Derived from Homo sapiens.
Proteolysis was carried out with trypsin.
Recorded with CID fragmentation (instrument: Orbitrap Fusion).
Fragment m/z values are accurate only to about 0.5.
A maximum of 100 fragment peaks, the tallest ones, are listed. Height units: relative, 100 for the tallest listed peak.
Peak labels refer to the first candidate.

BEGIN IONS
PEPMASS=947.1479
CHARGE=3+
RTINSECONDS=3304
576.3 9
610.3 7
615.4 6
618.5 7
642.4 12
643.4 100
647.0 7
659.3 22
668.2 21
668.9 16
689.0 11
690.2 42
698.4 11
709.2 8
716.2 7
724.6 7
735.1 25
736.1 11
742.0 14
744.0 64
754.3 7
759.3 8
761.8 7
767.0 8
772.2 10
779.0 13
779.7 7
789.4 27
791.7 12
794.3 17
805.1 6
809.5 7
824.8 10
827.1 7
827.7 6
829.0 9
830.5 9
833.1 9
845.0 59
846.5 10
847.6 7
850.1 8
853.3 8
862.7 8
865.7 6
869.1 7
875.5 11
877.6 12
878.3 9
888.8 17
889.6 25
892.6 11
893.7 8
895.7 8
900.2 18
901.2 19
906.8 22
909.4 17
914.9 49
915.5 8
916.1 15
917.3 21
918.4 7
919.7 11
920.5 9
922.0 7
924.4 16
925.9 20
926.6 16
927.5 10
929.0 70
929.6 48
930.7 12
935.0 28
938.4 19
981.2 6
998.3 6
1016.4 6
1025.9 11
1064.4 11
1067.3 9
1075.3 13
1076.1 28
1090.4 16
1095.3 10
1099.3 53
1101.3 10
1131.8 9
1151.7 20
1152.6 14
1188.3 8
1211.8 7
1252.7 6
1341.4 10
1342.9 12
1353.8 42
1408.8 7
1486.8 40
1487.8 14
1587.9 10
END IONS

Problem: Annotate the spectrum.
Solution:
y(6)	690.2
y(7)	789.4
y(8)	917.3
y(9)	1016.4
y(14)	1486.8
y(14) 2+	744.0
y(15)	1587.9
y(16) 2+	845.0
y(21) 2+	1099.3
y(23) 2+	1211.8
b(4)	643.4
b(7)	924.4
b(9)	1151.7
b(9) 2+	576.3
b(10)	1252.7
b(11)	1353.8
b(18) 2+	1025.9
a(4)	615.4
y(8) 13C	918.4
b(9) 13C	1152.6
y(14) 13C	1487.8

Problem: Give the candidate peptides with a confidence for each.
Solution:
- (+229.16)-STPQPPSGK(+42.01)TTPNSGDVQVTEDAVR (99%)

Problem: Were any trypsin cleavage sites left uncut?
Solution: Missed sites: 0.

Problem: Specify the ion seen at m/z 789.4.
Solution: The ion at m/z 789.4 is y(7), corresponding to the last 7 residues (VTEDAVR), charge 1+.

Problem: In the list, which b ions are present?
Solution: b4, b7, b9, b10, b11 and b18.

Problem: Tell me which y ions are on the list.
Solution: y6, y7, y8, y9, y14, y15, y16, y21 and y23.